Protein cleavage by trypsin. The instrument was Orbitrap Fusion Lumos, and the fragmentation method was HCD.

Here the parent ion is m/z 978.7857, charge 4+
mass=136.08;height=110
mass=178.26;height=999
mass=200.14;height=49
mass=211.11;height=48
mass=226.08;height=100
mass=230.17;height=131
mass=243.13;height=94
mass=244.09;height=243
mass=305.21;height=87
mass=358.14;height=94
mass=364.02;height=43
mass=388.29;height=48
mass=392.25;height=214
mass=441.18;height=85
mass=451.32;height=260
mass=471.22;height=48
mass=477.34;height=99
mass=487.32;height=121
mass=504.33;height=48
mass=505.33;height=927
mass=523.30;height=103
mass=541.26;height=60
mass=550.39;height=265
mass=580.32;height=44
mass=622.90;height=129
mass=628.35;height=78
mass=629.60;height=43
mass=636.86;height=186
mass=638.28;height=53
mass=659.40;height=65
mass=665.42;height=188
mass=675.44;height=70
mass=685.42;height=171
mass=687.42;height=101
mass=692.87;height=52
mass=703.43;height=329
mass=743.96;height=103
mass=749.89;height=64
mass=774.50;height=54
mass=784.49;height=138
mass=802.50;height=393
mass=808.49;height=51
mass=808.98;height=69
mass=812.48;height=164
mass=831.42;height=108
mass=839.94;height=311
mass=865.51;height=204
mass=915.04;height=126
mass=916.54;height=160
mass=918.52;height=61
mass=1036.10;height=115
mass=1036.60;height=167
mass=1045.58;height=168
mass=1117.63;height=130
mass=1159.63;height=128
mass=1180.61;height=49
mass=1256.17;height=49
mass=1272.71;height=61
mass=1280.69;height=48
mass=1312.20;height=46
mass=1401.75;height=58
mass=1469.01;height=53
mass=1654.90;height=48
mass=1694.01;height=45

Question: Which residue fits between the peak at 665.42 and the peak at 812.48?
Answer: They sit 147.06 apart, and that matches phenylalanine (F) (residue mass 147.07).

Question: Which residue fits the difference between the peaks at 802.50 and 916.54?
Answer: A residue mass of 114.04, that of asparagine (N), matches the observed gap of 114.04.

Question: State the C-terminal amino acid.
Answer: Lysine (K)

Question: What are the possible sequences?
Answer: [+304.2071]-SIPTVNENLENYYLEVNELEK[+304.2071]FDVK[+304.2071]
Chance of being right: 0.99
Could also be: none found

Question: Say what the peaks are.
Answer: 136.08: imm Y | 226.08: int NE-H2O | 243.13: int LE | 244.09: int NE | 305.21: cleaved tag | 358.14: int NEN | 392.25: b1 | 441.18: int NYY | 451.32: y1 | 471.22: int NENL | 477.34: a2 | 487.32: b2-H2O | 505.33: b2 | 541.26: int PTVNE | 550.39: y2 | 622.90: y5(2+) | 665.42: y3 | 675.44: a4 | 685.42: b4-H2O | 687.42: y6(2+) | 703.43: b4 | 743.96: y7(2+) | 774.50: a5 | 784.49: b5-H2O | 802.50: b5 | 808.49: y8(2+) | 808.98: y8(2+) M+1 | 812.48: y4 | 865.51: y9(2+) | 915.04: y10(2+) | 916.54: b6 | 1036.10: y12(2+) | 1036.60: y12(2+) M+1 | 1045.58: b7 | 1117.63: y13(2+) | 1159.63: b8 | 1256.17: y15(2+) | 1272.71: b9 | 1312.20: y16-NH3(2+) | 1401.75: b10

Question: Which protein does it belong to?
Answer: Lumican (Lum, P51885), residues 268 to 292.

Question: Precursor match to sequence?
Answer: The calculated m/z comes out at 978.7829, for an error of +2.8 ppm.